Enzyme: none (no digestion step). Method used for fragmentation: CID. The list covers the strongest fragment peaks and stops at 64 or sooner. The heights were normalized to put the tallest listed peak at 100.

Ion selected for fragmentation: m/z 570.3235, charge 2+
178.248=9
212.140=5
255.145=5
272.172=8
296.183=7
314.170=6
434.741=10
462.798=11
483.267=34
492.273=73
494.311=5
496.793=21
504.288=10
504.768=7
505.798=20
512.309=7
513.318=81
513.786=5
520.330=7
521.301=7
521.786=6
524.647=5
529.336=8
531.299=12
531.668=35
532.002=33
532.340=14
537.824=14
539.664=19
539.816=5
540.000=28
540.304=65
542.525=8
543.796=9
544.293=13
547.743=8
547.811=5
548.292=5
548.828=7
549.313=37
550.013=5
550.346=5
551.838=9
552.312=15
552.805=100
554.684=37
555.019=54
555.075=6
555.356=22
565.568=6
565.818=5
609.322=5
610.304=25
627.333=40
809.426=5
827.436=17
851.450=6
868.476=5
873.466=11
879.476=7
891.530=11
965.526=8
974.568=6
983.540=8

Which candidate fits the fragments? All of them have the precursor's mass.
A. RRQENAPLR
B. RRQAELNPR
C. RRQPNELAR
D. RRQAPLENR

B, RRQAELNPR.

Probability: 98%
Peak identities:
y8++	492.273
b8++	483.267
y7	827.436
b7++	434.741
y8	983.540
y2	272.172
b8	965.526
b4	512.309
b2-NH3	296.183
b7-NH3	851.450
b7	868.476
y2-NH3	255.145
y7-H2O	809.426